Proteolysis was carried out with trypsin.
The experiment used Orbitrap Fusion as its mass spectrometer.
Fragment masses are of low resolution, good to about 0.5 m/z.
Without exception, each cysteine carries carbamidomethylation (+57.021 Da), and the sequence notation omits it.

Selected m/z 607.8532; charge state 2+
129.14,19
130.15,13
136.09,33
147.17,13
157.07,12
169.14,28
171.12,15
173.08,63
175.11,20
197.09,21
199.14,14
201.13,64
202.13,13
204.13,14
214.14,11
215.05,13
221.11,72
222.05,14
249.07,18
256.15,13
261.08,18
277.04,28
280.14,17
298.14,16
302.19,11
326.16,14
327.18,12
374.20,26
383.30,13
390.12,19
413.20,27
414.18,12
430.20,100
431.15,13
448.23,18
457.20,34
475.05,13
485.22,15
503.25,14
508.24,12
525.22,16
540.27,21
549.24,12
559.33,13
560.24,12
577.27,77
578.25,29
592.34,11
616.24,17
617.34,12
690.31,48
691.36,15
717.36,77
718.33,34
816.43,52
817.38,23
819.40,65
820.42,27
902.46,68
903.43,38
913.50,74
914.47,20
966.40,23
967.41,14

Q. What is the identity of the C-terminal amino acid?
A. K (lysine).

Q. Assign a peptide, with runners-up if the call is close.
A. SLTPVTLELGGK
Confidence in the match: 99%
Runners-up: nothing close

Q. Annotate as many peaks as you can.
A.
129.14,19 y1-H2O
130.15,13 unassigned
136.09,33 unassigned
147.17,13 y1
157.07,12 unassigned
169.14,28 unassigned
171.12,15 unassigned
173.08,63 a2
175.11,20 unassigned
197.09,21 unassigned
199.14,14 unassigned
201.13,64 b2
202.13,13 unassigned
204.13,14 y2
214.14,11 unassigned
215.05,13 unassigned
221.11,72 unassigned
222.05,14 unassigned
249.07,18 unassigned
256.15,13 unassigned
261.08,18 y3
277.04,28 unassigned
280.14,17 unassigned
298.14,16 unassigned
302.19,11 b3
326.16,14 unassigned
327.18,12 unassigned
374.20,26 y4
383.30,13 unassigned
390.12,19 unassigned
413.20,27 unassigned
414.18,12 unassigned
430.20,100 unassigned
431.15,13 unassigned
448.23,18 unassigned
457.20,34 y9++
475.05,13 unassigned
485.22,15 y5-H2O
503.25,14 y5
508.24,12 unassigned
525.22,16 unassigned
540.27,21 unassigned
549.24,12 unassigned
559.33,13 unassigned
560.24,12 unassigned
577.27,77 unassigned
578.25,29 unassigned
592.34,11 unassigned
616.24,17 y6
617.34,12 unassigned
690.31,48 unassigned
691.36,15 unassigned
717.36,77 y7
718.33,34 y7 iso1
816.43,52 y8
817.38,23 y8 iso1
819.40,65 unassigned
820.42,27 unassigned
902.46,68 unassigned
903.43,38 unassigned
913.50,74 y9
914.47,20 y9 iso1
966.40,23 unassigned
967.41,14 unassigned

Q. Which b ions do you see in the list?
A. b2 and b3.

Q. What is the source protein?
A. Aldehyde dehydrogenase (Tery_2652, Q111H8), residues 205 to 216.

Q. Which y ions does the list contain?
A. y1, y2, y3, y4, y5, y6, y7, y8 and y9.